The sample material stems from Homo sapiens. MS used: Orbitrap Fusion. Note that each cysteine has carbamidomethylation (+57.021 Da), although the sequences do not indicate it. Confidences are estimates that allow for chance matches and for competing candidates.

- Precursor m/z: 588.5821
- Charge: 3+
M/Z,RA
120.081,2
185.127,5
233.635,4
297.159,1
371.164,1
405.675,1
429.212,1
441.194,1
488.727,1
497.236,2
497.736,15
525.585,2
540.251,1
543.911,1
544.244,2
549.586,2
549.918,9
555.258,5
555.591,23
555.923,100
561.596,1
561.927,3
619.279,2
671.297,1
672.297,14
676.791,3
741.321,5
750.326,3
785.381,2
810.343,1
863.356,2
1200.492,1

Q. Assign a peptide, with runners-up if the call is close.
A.
1) FR[Label:13C(6)15N(4)]DQDLAS[Phospho]CDR[Label:13C(6)15N(4)]DR[Label:13C(6)15N(4)] [firm, 99%]

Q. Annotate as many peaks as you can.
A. 185.127 = y(1), 233.635 = y(3)++, 741.321 = y(5), 371.164 = y(5)++, 429.212 = b(3), 672.297 = b(5), 785.381 = b(6), 810.343 = y(6)-H3PO4, 405.675 = y(6)-H3PO4++, 441.194 = y(7)-H3PO4++, 497.736 = y(8)-H3PO4++, 619.279 = y(10)-H3PO4++, 676.791 = y(11)-H3PO4++, 297.159 = b(2)-NH3, 1200.492 = b(10)-H3PO4, 555.923 = precursor-H3PO4+++, 120.081 = F immonium

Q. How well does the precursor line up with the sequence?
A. That is an error of +0.5 ppm, since the calculated m/z is 588.5818.

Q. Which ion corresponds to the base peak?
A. m/z 555.923, ion precursor-H3PO4+++, the whole peptide after loss of phosphoric acid.

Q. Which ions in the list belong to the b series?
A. b3, b5 and b6.